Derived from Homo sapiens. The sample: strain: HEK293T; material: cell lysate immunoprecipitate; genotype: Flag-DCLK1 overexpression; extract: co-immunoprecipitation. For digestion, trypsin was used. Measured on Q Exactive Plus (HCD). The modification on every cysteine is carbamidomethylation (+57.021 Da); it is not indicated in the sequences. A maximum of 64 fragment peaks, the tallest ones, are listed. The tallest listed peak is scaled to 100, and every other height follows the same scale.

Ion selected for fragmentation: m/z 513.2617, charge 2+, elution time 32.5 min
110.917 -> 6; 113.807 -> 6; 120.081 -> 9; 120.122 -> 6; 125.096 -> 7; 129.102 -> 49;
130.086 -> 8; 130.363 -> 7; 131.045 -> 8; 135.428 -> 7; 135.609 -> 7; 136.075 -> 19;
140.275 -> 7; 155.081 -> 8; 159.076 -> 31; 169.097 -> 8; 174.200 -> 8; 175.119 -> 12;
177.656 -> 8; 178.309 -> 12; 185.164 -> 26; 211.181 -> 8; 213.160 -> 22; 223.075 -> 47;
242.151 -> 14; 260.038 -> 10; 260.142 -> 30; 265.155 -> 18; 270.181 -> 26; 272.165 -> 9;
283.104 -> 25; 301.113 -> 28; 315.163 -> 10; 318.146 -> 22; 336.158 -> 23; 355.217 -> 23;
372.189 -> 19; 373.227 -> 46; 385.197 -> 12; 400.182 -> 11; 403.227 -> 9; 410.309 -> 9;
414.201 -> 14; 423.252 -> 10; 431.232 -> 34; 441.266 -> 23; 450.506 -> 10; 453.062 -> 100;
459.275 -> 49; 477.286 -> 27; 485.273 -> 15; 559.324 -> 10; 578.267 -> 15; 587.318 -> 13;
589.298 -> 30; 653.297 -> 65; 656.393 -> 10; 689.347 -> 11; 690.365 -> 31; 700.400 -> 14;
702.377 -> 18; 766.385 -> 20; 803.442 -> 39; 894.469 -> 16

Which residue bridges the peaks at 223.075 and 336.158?
The gap is 113.083, which matches leucine or isoleucine (L/I), residue mass 113.084.

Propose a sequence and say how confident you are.
MKLPGYLM[+15.9949]G, confident

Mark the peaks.
immonium Y 136.08 | y2-CH4SO+ 159.08 | y2+ 223.08 | b2+ 260.14 | y3-H2O+ 318.15 | y3+ 336.16 | b3-H2O+ 355.22 | b3+ 373.23 | internal LPGY 431.23 | internal PGYLM[+15.9949] 578.27 | y6-CH4SO+ 589.30 | y6+ 653.30 | b6+ 690.37 | y7-CH4SO+ 702.38 | y7+ 766.39 | b7+ 803.44 | y8+ 894.47